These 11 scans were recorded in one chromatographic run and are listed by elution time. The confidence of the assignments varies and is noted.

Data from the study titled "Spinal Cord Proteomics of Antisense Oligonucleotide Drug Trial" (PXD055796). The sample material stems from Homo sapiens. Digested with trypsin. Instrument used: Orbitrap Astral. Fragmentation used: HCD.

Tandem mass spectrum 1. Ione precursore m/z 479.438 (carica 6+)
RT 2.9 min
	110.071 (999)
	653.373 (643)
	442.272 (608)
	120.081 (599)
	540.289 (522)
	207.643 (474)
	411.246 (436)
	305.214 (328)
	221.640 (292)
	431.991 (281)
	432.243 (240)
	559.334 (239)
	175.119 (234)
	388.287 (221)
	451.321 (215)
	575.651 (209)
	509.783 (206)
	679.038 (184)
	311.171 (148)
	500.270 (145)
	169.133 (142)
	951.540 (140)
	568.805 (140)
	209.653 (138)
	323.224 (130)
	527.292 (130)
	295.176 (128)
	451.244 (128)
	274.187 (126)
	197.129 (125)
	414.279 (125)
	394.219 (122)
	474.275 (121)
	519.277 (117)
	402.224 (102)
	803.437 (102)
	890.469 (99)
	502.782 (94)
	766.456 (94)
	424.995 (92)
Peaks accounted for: Imm-H at 110.071, Imm-F at 120.081, internal PV-28 at 169.133, y1 at 175.119, internal PV at 197.129, b1(2+) at 221.640, y2 at 274.187, b2(2+) at 295.176, cleaved tag at 305.214, internal PVN at 311.171, y3-17 at 394.219, b4(2+) at 402.224, y3 at 411.246, a1 at 414.279, b1 at 442.272, y4 at 540.289, b9(3+) at 575.651, y5 at 653.373, b12(3+) at 679.038, y6 at 766.456, b4 at 803.437, b5 at 890.469, y8 at 951.540
Ranked matches:
1. (+304.21)-HFVDSHHQK(+304.21)PVNAIIEHVR	99%
Modifications: a TMTpro tag on the N-terminus and a TMTpro tag on K9 | From protein: Staphylococcal nuclease domain-containing protein 1 (SND1, Q7KZF4) | Observed mass: 2870.584 Da

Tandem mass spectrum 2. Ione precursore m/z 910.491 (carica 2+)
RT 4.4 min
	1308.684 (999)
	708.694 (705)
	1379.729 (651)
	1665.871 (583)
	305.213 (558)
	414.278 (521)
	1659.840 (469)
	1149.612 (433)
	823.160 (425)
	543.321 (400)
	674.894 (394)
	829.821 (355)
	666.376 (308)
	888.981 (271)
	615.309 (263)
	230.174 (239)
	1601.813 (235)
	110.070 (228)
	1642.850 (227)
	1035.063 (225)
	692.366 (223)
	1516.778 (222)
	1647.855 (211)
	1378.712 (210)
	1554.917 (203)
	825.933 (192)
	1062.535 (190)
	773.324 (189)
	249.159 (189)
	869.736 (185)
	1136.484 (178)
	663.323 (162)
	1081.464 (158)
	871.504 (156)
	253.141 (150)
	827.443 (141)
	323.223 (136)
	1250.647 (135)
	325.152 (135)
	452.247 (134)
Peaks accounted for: Imm-H at 110.070, cleaved tag at 305.213, a1 at 414.278, y7 at 663.323, y11 at 1149.612, y12 at 1250.647, y14 at 1378.712
Ranked matches:
1. (+304.21)-HAGTPLYLGATAGMR	90%
Modifications: a TMTpro tag on the N-terminus | From protein: Ectonucleoside triphosphate diphosphohydrolase 2 (ENTPD2, Q9Y5L3) | Observed mass: 1818.967 Da

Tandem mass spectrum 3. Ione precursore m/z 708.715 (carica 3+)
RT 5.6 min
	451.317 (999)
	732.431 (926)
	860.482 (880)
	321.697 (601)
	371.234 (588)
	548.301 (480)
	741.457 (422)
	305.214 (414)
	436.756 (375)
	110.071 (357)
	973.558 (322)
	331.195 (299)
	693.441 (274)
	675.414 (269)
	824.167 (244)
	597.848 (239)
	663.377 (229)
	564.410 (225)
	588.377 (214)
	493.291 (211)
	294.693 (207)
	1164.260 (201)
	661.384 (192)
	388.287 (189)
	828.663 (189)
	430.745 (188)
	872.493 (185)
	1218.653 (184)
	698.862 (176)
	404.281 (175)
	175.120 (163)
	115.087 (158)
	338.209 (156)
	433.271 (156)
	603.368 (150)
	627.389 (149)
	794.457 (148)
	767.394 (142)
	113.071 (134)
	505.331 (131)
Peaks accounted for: Imm-H at 110.071, y2(2+) at 294.693, cleaved tag at 305.214, y3(2+) at 338.209, b1 at 433.271, y1 at 451.317, b2 at 548.301, y2 at 588.377, b3 at 661.384, y3 at 675.414, b4 at 732.431, b5 at 860.482, b6 at 973.558, b8 at 1218.653
Ranked matches:
1. (+304.21)-QDLAQLMNSSGSHK(+304.21)	99%
Modifications: a TMTpro tag on the N-terminus and a TMTpro tag on K14 | From protein: COP9 signalosome complex subunit 4 (COPS4, Q9BT78) | Observed mass: 2123.123 Da

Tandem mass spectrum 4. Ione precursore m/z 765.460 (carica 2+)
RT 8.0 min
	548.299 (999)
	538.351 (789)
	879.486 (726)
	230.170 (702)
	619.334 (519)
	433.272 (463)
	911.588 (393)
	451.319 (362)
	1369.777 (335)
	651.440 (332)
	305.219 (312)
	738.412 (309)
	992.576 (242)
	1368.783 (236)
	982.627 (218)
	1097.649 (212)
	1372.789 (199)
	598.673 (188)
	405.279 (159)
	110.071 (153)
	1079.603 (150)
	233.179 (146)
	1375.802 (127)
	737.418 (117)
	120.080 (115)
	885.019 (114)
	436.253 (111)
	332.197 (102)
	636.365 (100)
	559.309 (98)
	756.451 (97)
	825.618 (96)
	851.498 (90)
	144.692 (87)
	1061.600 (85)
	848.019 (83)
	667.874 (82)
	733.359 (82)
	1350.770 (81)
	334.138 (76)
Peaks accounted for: Imm-F at 120.080, internal AFL at 332.197, internal DAF at 334.138, a1 at 405.279, b1 at 433.272, y1 at 451.319, y2 at 538.351, b2 at 548.299, b3 at 619.334, y3 at 651.440, precursor-18(2+) at 756.451, a5 at 851.498, b5 at 879.486, y5 at 911.588, y6 at 982.627, b6 at 992.576, b7-18 at 1061.600, b7 at 1079.603, y7 at 1097.649
Ranked matches:
1. (+304.21)-QDAFLLSK(+304.21)	99%
Modifications: a TMTpro tag on the N-terminus and a TMTpro tag on K8 | From protein: Thimet oligopeptidase (THOP1, P52888) | Observed mass: 1528.905 Da

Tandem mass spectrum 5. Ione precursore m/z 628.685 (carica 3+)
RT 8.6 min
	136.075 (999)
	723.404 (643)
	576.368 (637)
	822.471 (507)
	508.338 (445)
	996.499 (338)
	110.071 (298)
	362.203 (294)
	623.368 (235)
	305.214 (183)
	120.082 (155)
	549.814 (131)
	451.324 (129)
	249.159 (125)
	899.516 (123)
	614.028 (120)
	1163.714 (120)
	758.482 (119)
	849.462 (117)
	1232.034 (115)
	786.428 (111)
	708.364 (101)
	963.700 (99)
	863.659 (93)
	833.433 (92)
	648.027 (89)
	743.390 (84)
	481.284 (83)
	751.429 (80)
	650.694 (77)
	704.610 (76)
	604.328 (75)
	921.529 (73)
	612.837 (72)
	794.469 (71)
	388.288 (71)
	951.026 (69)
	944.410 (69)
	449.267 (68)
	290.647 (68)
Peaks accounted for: Imm-Y at 136.075, cleaved tag at 305.214, y1 at 451.324, y2 at 508.338, b3 at 576.368, y3 at 623.368, b4 at 723.404, y4 at 786.428, b5 at 822.471, y5 at 899.516
Ranked matches:
1. (+304.21)-TLGM(+15.99)VYIYDGK(+304.21)	99%
Modifications: a TMTpro tag on the N-terminus, oxidation on M4 and a TMTpro tag on K11 | From protein: Integrin alpha-V (ITGAV, P06756) | Observed mass: 1883.033 Da

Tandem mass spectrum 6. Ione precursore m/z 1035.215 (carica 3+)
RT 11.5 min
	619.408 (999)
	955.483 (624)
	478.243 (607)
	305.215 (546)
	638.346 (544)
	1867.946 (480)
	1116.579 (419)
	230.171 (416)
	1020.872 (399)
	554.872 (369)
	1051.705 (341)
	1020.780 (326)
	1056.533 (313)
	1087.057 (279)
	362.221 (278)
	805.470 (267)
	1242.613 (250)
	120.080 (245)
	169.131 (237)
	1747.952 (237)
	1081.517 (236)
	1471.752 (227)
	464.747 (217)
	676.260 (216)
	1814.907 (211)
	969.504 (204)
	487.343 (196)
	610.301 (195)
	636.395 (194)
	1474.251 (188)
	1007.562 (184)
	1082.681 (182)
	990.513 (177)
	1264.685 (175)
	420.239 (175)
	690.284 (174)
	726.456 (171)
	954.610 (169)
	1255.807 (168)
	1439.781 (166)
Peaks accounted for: Imm-F at 120.080, cleaved tag at 305.215, b1 at 420.239, y5(2+) at 554.872, y3 at 619.408, b3 at 638.346, b6 at 955.483, y4 at 1051.705, y6 at 1255.807
Ranked matches:
1. (+304.21)-DFAGPYFVSEDNMAFGK(+304.21)PAK(+304.21)	90%
Modifications: a TMTpro tag on the N-terminus, a TMTpro tag on K17 and a TMTpro tag on K20 | From protein: Transmembrane protein 222 (TMEM222, Q9H0R3) | Observed mass: 3102.623 Da

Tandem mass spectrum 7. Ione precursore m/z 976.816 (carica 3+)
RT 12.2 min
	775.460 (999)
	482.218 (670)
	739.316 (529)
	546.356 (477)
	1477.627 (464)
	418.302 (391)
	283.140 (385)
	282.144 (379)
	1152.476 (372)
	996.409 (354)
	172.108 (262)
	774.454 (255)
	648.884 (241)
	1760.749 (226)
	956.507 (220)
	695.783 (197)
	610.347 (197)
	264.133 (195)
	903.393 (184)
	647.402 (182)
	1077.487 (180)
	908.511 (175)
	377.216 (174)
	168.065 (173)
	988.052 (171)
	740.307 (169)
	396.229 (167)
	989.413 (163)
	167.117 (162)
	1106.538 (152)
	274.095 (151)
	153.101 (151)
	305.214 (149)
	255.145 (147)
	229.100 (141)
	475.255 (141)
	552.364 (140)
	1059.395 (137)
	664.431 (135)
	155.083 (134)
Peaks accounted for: internal PG at 155.083, internal PM at 229.100, internal PPS-18 at 264.133, internal PPS at 282.144, internal PGQ at 283.140, cleaved tag at 305.214, b1 at 418.302, y3 at 482.218, b2 at 546.356, b3 at 647.402, y12(2+) at 739.316, b4 at 775.460, y8 at 989.413, y19(2+) at 1077.487, y9 at 1152.476, y12 at 1477.627
Ranked matches:
1. (+304.21)-LQTQPPSLPGQPPMYSGTFDC(+57.02)FR	90%
Modifications: a TMTpro tag on the N-terminus and carbamidomethylation on C21 | From protein: Mitochondrial carnitine/acylcarnitine carrier protein (SLC25A20, O43772) | Observed mass: 2927.426 Da

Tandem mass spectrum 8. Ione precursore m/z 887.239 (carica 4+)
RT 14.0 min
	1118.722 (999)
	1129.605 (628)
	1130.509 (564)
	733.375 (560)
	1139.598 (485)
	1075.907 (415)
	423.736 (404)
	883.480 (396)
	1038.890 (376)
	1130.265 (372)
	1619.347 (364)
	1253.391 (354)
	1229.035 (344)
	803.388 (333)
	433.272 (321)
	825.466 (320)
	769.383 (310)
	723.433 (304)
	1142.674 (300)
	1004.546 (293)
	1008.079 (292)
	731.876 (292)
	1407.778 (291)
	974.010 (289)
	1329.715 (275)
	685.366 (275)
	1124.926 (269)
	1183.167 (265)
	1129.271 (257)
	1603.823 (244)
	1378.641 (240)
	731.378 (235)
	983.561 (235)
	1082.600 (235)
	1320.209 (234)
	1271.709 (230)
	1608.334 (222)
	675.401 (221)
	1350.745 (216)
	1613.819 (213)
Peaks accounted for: b1 at 433.272, y13(3+) at 723.433, b4 at 733.375, y16(2+) at 1271.709, y18(2+) at 1350.745
Ranked matches:
1. (+304.21)-QNADISAMQDTINK(+304.21)LENELRTTK(+304.21)	60%
2. anything else	40%
Observed mass: 3544.927 Da

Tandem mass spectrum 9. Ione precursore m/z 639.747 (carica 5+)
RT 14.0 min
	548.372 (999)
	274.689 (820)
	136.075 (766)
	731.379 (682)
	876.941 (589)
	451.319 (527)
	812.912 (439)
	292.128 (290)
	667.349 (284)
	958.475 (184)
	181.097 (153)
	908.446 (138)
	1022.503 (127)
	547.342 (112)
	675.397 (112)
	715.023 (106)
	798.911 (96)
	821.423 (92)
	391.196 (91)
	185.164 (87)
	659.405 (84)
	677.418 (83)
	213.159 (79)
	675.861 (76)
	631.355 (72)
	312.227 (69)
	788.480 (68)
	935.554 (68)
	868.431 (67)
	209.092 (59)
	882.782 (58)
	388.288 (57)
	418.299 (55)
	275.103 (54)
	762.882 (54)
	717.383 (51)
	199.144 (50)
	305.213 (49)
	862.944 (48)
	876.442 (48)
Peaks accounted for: Imm-Y at 136.075, internal VL-28 at 185.164, internal VV at 199.144, internal VL at 213.159, y2(2+) at 274.689, internal QY at 292.128, cleaved tag at 305.213, internal VVL at 312.227, internal YQV at 391.196, b1 at 418.299, y1 at 451.319, b2 at 547.342, y2 at 548.372, y3-18 at 659.405, b3 at 675.397, y3 at 677.418, b4 at 788.480, b5 at 935.554
Ranked matches:
1. (+304.21)-LEQLFEM(+15.99)ADQYQYQVVLVEPK(+304.21)	90%
Modifications: a TMTpro tag on the N-terminus, oxidation on M7 and a TMTpro tag on K21 | From protein: 2',3'-cyclic-nucleotide 3'-phosphodiesterase (CNP, P09543) | Observed mass: 3193.699 Da

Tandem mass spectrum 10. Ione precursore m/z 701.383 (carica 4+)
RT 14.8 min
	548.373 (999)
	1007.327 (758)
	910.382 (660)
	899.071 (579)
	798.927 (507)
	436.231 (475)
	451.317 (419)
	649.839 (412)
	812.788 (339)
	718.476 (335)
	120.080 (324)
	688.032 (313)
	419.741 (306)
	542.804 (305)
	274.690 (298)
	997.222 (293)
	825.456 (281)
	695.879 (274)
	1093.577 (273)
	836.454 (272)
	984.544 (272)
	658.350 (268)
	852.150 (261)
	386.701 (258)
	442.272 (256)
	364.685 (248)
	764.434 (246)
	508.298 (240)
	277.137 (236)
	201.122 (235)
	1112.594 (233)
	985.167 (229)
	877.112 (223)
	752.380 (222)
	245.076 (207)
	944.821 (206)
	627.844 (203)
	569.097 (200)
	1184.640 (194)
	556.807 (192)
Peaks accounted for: y2(2+) at 274.690, b4(2+) at 386.701, b5(2+) at 436.231, b1 at 442.272, y1 at 451.317, y2 at 548.373, b7(2+) at 556.807, b8(2+) at 649.839, b3 at 658.350, y4 at 718.476, b11(2+) at 798.927, b6 at 984.544, b7 at 1112.594
Ranked matches:
1. (+304.21)-HTDNVIQWLNAMDEIGLPK(+304.21)	99%
Modifications: a TMTpro tag on the N-terminus and a TMTpro tag on K19 | From protein: Ras GTPase-activating-like protein IQGAP1 (IQGAP1, P46940) | Observed mass: 2801.503 Da

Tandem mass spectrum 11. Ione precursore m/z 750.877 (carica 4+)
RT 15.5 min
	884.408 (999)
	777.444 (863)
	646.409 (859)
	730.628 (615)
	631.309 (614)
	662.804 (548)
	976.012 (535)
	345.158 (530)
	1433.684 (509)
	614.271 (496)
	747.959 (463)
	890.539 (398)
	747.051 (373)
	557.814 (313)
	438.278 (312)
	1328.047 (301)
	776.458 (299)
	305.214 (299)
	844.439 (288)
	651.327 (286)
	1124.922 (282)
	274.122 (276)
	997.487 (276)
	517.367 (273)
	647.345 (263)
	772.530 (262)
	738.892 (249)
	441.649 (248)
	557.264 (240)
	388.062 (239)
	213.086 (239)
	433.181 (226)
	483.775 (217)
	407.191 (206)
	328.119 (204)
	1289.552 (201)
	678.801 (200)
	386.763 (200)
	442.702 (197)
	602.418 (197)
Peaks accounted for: cleaved tag at 305.214, internal C(+57.02)LA at 345.158, y8(2+) at 442.702, b2 at 517.367, y11(2+) at 614.271, b3 at 646.409, y12(2+) at 662.804, b4 at 777.444, y8 at 884.408, b5 at 890.539, y9 at 997.487
Ranked matches:
1. (+304.21)-VIEMIQNC(+57.02)LASLPDDLPHSEAGMR	90%
Modifications: a TMTpro tag on the N-terminus and carbamidomethylation on C8 | From protein: Mediator of RNA polymerase II transcription subunit 7 (MED7, O43513) | Observed mass: 2999.479 Da